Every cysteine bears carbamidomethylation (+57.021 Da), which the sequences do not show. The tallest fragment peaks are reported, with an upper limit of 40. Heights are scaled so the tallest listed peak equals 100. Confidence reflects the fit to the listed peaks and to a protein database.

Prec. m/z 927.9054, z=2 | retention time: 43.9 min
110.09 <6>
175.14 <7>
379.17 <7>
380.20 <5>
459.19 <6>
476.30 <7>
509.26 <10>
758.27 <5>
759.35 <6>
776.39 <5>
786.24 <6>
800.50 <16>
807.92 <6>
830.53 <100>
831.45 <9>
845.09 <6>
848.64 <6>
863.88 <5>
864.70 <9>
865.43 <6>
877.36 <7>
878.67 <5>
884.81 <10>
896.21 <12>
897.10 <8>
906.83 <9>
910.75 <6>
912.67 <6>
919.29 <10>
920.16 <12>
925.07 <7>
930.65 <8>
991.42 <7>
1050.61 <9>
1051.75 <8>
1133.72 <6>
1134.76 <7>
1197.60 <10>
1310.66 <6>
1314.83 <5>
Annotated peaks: [(509.26, "y4+"), (865.43, "y7+"), (1050.61, "y10+"), (1197.60, "y11+"), (1310.66, "y12+"), (800.50, "y14++")]
Proposed peptides:
  LAACEIM[Oxidation]GGANEICSDK: 90%
PTMs: oxidation on M7; Molecular formula: C73H123N21O29S3; Theoretical neutral mass: 1853.7958 Da; Matched intensity: 14%; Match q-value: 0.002; Observed mass: 1853.796 Da

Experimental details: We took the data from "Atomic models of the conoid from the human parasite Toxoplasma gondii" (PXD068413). Sample origin: Toxoplasma gondii. The sample was digested using trypsin. MS/MS acquired on Orbitrap Eclipse. Fragment masses are of low resolution, good to about 0.5 m/z.